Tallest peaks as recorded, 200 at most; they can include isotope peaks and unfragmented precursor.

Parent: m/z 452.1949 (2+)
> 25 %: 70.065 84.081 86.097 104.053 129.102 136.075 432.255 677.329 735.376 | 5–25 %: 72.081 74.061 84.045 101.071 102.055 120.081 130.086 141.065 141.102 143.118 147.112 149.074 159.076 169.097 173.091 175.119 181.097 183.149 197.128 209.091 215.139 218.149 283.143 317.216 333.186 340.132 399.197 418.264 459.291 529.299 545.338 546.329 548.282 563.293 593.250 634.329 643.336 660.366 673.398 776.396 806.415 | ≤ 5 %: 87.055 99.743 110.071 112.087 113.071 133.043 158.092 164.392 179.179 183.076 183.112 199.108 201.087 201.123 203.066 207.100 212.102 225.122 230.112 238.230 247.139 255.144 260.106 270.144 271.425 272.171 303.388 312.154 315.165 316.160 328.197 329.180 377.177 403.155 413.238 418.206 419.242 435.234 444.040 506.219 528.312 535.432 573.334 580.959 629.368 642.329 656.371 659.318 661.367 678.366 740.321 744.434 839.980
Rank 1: YFSESDR
Assignment confidence: high, 90%
Calculated mass: 902.3770 Da; Precursor error: -2.0 ppm; Matched intensity: 14%; Bond coverage: 5 of 6; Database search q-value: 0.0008; Species: Schistosoma mansoni; Measured neutral mass: 902.375 Da; Residues the ladder does not order: S5-D6
Explained peaks:
immonium E-H2O: 84.045
immonium E: 102.055
immonium R-NH3: 112.087
immonium F: 120.081
immonium Y: 136.075
y1-NH3: 158.092
y1: 175.119
a2: 283.143
y3: 377.177
y4: 506.219
y5: 593.250
y6: 740.321

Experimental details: Source organism: Schistosoma mansoni. Sample conditions: material: esophageal fragment of adult worm; time: adult, 45 days after mouse infection. Proteolysis: trypsin. Acquired on Q Exactive HF.